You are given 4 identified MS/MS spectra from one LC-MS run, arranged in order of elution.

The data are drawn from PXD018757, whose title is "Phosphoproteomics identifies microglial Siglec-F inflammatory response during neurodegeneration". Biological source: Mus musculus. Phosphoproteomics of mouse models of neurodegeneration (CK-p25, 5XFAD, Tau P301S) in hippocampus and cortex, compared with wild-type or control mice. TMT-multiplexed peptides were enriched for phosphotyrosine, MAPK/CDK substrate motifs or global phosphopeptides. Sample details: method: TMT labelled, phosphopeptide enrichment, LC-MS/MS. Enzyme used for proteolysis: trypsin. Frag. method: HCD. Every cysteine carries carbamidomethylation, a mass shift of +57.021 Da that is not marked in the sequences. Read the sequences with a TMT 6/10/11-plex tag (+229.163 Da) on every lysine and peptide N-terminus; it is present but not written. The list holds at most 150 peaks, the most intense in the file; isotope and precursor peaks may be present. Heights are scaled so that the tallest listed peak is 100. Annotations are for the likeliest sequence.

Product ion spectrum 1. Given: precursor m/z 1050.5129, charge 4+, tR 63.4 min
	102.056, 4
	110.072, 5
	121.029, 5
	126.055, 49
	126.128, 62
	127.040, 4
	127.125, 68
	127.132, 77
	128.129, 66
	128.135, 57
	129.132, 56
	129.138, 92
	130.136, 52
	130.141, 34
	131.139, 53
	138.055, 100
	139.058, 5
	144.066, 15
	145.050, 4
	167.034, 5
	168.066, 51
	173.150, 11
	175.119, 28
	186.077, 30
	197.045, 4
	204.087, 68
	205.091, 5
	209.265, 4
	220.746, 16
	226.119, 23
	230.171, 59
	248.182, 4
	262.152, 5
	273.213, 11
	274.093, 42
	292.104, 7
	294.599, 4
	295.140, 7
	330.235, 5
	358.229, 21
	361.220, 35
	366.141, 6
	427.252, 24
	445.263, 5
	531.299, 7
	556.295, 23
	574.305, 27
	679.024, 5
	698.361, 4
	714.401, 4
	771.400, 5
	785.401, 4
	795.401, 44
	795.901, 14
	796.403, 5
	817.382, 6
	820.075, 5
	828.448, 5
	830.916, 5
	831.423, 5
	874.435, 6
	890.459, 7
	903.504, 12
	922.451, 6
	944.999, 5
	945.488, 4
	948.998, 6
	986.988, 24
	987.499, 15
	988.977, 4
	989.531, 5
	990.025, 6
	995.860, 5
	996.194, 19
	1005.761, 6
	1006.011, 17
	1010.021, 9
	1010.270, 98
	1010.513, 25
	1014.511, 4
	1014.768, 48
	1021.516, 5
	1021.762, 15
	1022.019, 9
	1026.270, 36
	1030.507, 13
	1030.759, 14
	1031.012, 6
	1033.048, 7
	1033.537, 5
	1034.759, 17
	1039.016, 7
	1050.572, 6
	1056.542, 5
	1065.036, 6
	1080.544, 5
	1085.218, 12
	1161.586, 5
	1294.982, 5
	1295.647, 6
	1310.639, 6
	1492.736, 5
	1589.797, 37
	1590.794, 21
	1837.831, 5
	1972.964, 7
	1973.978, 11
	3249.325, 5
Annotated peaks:
129.138  reporter
127.132  reporter
127.125  reporter
128.129  reporter
126.128  reporter
230.171  whole tag
128.135  reporter
129.132  reporter
131.139  reporter
130.136  reporter
795.401  y12++
1589.797  y12
361.220  y3
130.141  reporter
175.119  y1
574.305  b3
986.988  y16++
427.252  b2-H2O
556.295  b3-H2O
358.229  b1
1590.794  y12 M+1
795.901  y12++ M+1
1030.507  y17++
1973.978  y16 M+1
1022.019  b15-H3PO4++ M+1
531.299  y7++
1972.964  y16
1031.012  y17++ M+1
1065.036  b16-H3PO4++
874.435  y14++
922.451  b13-H3PO4++
262.152  y2
445.263  b2
831.423  y13++ M+1
1492.736  y11
995.860  y24+++
330.235  a1
796.403  y12++ M+2
830.916  y13++
1021.516  b15-H3PO4++
785.401  b5
102.056  imm(E)
Peptide: QSEPNS[+79.9663]M[+15.9949]DKNAGQVVSPQSAPACAENKNDVSR (confidence 98%)
Modifications: phosphorylation on S6 and oxidation on M7
Precursor error: +4.7 ppm
Source protein: Sodium-driven chloride bicarbonate exchanger (Slc4a10, Q5DTL9)

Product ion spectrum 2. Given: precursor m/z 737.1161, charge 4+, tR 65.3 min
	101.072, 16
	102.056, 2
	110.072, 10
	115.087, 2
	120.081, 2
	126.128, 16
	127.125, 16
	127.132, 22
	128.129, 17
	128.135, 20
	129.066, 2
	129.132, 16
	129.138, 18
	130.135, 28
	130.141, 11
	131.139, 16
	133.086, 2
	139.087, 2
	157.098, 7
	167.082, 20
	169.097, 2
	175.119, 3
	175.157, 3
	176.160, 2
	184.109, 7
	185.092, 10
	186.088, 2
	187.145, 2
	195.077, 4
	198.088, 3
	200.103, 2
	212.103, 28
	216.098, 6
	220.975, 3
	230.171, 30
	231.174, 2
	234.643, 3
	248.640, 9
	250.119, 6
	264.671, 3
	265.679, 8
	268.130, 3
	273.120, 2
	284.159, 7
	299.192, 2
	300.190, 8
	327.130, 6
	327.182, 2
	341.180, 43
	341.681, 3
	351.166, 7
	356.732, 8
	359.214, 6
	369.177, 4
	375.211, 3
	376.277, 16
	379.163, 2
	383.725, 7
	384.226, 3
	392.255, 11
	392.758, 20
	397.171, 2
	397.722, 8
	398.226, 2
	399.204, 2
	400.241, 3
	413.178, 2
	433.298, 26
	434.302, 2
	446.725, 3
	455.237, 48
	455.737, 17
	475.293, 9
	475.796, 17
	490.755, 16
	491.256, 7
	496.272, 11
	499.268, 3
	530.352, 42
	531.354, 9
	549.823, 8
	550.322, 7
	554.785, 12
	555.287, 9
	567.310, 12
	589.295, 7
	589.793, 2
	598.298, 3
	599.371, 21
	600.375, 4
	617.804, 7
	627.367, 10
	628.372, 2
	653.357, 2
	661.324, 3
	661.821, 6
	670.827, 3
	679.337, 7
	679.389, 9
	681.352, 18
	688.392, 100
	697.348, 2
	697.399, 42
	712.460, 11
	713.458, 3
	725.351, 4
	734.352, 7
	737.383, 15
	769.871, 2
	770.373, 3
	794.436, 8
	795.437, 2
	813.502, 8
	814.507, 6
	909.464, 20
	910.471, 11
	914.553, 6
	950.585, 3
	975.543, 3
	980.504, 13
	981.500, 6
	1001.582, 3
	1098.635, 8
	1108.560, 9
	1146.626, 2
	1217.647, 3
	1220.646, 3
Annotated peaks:
455.237  b6++
341.180  b4++
530.352  y3
230.171  whole tag
212.103  int. PN
130.135  reporter
433.298  y2
127.132  reporter
599.371  y4-H3PO4
128.135  reporter
909.464  b6
167.082  int. PS-H2O
129.138  reporter
681.352  b4
128.129  reporter
455.737  b6++ M+1
131.139  reporter
127.125  reporter
101.072  imm(Q)
126.128  reporter
376.277  y1
490.755  b7++
129.132  reporter
980.504  b7
554.785  b8++
567.310  b3
496.272  b2
712.460  y5-H3PO4
130.141  reporter
910.471  b6 M+1
110.072  imm(H)
185.092  int. PS
531.354  y3 M+1
555.287  b8++ M+1
1108.560  b8
248.640  b2++
794.436  b5
265.679  y3++
300.190  y4-H3PO4++
397.722  b5++
549.823  y9-H3PO4++
1098.635  y9-H3PO4
813.502  y6-H3PO4
356.732  y5-H3PO4++
284.159  b3++
491.256  b7++ M+1
184.109  int. PN-CO
157.098  int. PS-CO
589.295  b9-H2O++
679.337  y4-H2O
550.322  y9-H3PO4++ M+1
617.804  b10-H2O++
734.352  b12++
216.098  int. QS
914.553  y7-H3PO4
359.214  b1
981.500  b7 M+1
814.507  y6-H3PO4 M+1
725.351  b12-H2O++
600.375  y4-H3PO4 M+1
1001.582  y8-H3PO4
598.298  b9++
770.373  b13++ M+1
446.725  b6-NH3++
198.088  int. QS-H2O
341.681  b4++ M+1
713.458  y5-H3PO4 M+1
661.324  b11-H2O++
169.097  int. AP
398.226  b5++ M+1
589.793  b9-H2O++ M+1
434.302  y2 M+1
697.348  y4
273.120  int. QSG
769.871  b13++
795.437  b5 M+1
653.357  a4
186.088  int. AN
231.174  whole tag M+1
102.056  imm(E)
200.103  int. AQ
Peptide: EHANIDAQSGSQAPNPSTTIS[+79.9663]PGK (confidence 99%)
Modifications: phosphorylation on S21
Precursor error: +0.7 ppm
Source protein: NAD-dependent protein deacetylase sirtuin-2 (Sirt2, Q8VDQ8)

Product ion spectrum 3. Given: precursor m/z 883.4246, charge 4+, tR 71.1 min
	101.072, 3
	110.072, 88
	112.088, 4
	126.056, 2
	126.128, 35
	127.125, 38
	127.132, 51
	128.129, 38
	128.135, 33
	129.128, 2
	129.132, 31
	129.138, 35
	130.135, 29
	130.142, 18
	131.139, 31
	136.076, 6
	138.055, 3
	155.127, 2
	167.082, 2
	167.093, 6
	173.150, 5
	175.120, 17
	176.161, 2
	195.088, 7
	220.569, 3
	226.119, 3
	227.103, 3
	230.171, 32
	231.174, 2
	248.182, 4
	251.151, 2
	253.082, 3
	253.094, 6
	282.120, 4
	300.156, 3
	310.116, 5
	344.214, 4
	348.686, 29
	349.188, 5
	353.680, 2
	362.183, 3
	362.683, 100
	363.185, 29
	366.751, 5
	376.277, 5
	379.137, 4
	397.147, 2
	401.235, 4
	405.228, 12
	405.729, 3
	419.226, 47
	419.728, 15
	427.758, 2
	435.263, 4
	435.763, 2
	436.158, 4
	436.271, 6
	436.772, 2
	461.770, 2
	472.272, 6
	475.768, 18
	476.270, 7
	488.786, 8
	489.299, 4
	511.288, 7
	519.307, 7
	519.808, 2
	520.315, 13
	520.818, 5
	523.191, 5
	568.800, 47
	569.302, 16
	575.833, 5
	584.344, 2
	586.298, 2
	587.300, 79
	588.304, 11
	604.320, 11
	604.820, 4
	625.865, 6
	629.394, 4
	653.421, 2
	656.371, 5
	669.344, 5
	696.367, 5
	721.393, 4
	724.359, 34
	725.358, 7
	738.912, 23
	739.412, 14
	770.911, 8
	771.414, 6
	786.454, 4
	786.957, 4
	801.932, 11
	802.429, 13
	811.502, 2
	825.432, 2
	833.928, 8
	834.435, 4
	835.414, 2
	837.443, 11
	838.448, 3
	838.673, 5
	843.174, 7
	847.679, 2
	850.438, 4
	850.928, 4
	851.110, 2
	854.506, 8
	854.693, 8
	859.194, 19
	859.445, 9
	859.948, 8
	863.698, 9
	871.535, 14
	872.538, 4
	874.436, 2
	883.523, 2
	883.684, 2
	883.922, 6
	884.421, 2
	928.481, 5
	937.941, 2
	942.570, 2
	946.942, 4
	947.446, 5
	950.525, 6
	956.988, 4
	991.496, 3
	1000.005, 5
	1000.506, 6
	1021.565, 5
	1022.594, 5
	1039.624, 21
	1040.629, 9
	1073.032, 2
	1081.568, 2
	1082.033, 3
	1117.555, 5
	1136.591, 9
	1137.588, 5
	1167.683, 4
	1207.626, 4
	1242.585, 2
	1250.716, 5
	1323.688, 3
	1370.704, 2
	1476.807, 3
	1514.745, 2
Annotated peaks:
362.683  b5++
110.072  imm(H)
587.300  b4
127.132  reporter
568.800  b9++
419.226  b6++
128.129  reporter
127.125  reporter
129.138  reporter
126.128  reporter
724.359  b5
128.135  reporter
230.171  whole tag
129.132  reporter
131.139  reporter
363.185  b5++ M+1
130.135  reporter
738.912  y11-CH4SO++
1039.624  y7
475.768  b7++
130.142  reporter
175.120  y1
569.302  b9++ M+1
419.728  b6++ M+1
871.535  y5
739.412  y11-CH4SO++ M+1
520.315  y7++
588.304  b4 M+1
837.443  b6
604.320  b10++
1136.591  b9
1040.629  y7 M+1
863.698  b22+++
770.911  y11++
854.506  y5-NH3
833.928  y13-H3PO4++
476.270  b7++ M+1
725.358  b5 M+1
511.288  b8++
195.088  int. GH
136.076  imm(Y)
167.093  int. GH-CO
950.525  b7
436.271  y5++
472.272  b3
253.094  int. DH
771.414  y11++ M+1
696.367  a5
1022.594  y7-NH3
1021.565  b8
1137.588  b9 M+1
310.116  int. GHD
947.446  b17-H3PO4++ M+1
520.818  y7++ M+1
1250.716  y9-CH4SO
575.833  y8-NH3++
1207.626  b10
604.820  b10++ M+1
282.120  int. SGH
401.235  b2
872.538  y5 M+1
344.214  b1
112.088  imm(R-NH3)
1167.683  y8
946.942  b17-H3PO4++
629.394  y3-NH3
834.435  y13-H3PO4++ M+1
300.156  int. LAD
838.448  b6 M+1
1476.807  y11-CH4SO
101.072  imm(Q)
226.119  int. QP
227.103  int. PE
353.680  b5-H2O++
251.151  int. HL
397.147  int. SGHD
231.174  whole tag M+1
436.772  y5++ M+1
584.344  y8++
427.758  y5-NH3++
1514.745  b13
129.128  reporter
942.570  y6
1370.704  b11
Peptide: NGADHLLADAYSGHDGS[+79.9663]PEM[+15.9949]QPAPQNKR (confidence 90%); or NGADHLLADAYS[+79.9663]GHDGSPEM[+15.9949]QPAPQNKR (confidence 5%)
Modifications: phosphorylation on S17 and oxidation on M20
Precursor error: +6.8 ppm
Source protein: NMDA receptor synaptonuclear signaling and neuronal migration factor (Nsmf, Q99NF2)

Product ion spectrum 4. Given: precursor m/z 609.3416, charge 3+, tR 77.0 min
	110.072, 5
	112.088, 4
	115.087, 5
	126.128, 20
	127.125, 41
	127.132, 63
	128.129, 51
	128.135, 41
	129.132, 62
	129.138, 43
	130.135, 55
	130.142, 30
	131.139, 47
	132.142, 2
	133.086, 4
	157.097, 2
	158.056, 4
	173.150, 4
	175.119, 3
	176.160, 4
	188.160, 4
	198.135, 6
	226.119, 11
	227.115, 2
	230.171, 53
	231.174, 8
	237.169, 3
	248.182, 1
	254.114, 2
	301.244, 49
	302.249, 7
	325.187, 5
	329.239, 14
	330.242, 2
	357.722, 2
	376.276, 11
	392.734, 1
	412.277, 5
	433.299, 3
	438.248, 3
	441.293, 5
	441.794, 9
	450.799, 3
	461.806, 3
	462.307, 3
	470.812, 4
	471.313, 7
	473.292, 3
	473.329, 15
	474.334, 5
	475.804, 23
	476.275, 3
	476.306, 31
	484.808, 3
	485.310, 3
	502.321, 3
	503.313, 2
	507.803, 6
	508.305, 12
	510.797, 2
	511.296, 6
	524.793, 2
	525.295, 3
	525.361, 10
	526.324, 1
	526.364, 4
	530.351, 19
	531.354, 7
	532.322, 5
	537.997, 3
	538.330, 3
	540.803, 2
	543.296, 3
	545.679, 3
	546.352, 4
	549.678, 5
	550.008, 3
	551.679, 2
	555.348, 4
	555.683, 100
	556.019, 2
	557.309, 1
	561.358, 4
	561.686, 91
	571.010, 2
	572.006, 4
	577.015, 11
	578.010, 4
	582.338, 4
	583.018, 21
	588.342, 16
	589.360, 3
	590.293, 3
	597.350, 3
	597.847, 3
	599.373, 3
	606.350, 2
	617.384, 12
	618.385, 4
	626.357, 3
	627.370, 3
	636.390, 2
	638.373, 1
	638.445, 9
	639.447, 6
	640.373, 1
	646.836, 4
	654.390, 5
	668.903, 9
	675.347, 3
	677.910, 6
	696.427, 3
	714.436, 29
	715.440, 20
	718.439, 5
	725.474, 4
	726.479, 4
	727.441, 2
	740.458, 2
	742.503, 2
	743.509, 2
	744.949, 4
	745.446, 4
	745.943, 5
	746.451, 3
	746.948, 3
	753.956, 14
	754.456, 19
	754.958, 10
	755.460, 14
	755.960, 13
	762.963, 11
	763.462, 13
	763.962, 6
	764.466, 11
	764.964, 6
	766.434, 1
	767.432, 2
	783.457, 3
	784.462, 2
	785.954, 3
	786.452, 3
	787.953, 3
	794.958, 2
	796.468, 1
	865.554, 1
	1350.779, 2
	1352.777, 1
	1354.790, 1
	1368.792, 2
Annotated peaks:
127.132  reporter
129.132  reporter
130.135  reporter
230.171  whole tag
128.129  reporter
301.244  a1
131.139  reporter
129.138  reporter
127.125  reporter
128.135  reporter
130.142  reporter
714.436  y5
126.128  reporter
715.440  y5 M+1
530.351  y3
473.329  y2
329.239  b1
617.384  y4
376.276  y1
525.361  b3-CH4SO
638.445  b4-CH4SO
231.174  whole tag M+1
531.354  y3 M+1
302.249  a1 M+1
507.803  b7-H3PO4++
639.447  b4-CH4SO M+1
474.334  y2 M+1
412.277  b2-CH4SO
526.364  b3-CH4SO M+1
112.088  imm(R-NH3)
725.474  b5-CH4SO
618.385  y4 M+1
726.479  b5-CH4SO M+1
476.275  b2
473.292  b6++
589.360  b3
783.457  y6-H3PO4
237.169  y2++
599.373  y4-H2O
696.427  y5-H2O
330.242  b1 M+1
132.142  reporter M+1
784.462  y6-H3PO4 M+1
357.722  y5++
Peptide: VM[+15.9949]LLSRS[+79.9663]PSGPK (confidence 95%)
Modifications: oxidation on M2 and phosphorylation on S7
Precursor error: +5.0 ppm
Source protein: Receptor-type tyrosine-protein phosphatase epsilon (Ptpre, P49446)